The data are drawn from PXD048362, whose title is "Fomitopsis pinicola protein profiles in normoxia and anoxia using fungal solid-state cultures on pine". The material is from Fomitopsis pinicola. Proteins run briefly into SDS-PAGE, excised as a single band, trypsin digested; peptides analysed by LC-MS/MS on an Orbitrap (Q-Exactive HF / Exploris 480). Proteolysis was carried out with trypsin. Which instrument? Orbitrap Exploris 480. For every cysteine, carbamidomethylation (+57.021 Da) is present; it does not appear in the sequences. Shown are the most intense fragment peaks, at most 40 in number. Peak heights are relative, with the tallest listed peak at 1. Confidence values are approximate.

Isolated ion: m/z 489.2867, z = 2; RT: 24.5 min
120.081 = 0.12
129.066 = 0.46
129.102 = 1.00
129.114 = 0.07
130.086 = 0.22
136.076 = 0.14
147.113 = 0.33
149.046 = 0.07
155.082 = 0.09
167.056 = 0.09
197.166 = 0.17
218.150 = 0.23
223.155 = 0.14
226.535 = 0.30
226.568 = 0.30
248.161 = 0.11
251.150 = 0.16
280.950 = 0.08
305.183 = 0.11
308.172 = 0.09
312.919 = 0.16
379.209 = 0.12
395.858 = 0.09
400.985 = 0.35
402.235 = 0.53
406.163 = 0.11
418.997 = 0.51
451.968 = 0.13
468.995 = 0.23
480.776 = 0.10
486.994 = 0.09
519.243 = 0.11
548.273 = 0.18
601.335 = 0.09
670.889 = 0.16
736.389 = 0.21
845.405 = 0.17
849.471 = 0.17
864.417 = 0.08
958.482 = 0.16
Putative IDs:
1. KIEEFIAK: 0.99
Modifications: none
Elemental formula: C46H76N10O13
Error: -0.5 ppm
Share of listed intensity explained: 30%
Bond coverage: 4 of 7
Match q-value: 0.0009
Observed mass: 976.559 Da
Interpreted peaks: {"immonium F": 120.081, "y1-H2O": 129.102, "y1-NH3": 130.086, "y1": 147.113, "y2": 218.150, "prec-NH3++": 480.776, "y6": 736.389, "y7": 849.471}
Likely interfering peptide: GAAGIHIEDQAPGTK (3+, m/z 488.92): b2 129.066, y2 248.161, y3 305.183, y4 402.235, y6 601.335, y8 845.405, b9 864.417, y9 958.482